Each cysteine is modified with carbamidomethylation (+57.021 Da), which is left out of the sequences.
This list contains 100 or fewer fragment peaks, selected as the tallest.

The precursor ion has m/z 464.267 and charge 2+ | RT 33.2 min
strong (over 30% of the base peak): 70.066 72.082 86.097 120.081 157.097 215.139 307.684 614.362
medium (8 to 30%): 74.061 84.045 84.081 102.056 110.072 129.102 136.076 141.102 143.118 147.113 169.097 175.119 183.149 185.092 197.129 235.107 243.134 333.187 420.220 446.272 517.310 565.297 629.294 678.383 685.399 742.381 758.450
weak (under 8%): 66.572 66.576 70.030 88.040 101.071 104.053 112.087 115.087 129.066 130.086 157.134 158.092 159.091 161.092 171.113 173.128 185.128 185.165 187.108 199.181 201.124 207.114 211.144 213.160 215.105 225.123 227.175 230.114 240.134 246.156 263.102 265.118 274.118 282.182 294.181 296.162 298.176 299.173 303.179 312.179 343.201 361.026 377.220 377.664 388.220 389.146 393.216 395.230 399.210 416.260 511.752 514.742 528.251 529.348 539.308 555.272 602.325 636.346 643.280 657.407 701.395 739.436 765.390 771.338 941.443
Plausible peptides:
#1 ELAPALSAR (prob. 99%)
PTMs: none
Elemental formula: C40H70N12O13
Theoretical neutral mass: 926.5185 Da
Cleavages seen: 7 of 8
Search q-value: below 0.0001
Precursor neutral mass: 926.519 Da
Order taken from the database: E1-L2
Peak identities: 70.066 P immonium, 84.045 E-H2O immonium, 86.097 L/I immonium, 102.056 a1, 112.087 R-NH3 immonium, 141.102 internal-AP-CO, 157.134 internal-LA-CO, 158.092 y1-NH3, 169.097 internal-AP, 173.128 internal-LS-CO, 175.119 y1, 185.128 internal-LA, 201.124 internal-LS, 215.139 a2, 225.123 b2-H2O, 240.134 internal-APA, 243.134 b2, 246.156 y2, 282.182 internal-LAP, 296.162 b3-H2O, 299.173 y6-NH3++, 307.684 y6++, 333.187 y3, 343.201 y7++, 393.216 b4-H2O, 446.272 y4, 517.310 y5, 614.362 y6, 685.399 y7
Likely also present: SPISM(ox)TFK [z=2] - 147.113 y1, 185.092 b2, 294.181 y2, 298.176 b3, 395.230 y3, 629.294 y5, 742.381 y6

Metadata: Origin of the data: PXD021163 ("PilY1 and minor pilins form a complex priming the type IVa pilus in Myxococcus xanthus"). Sample: Myxococcus xanthus DK 1622. Protein cleavage by trypsin. Source instrument: Q Exactive.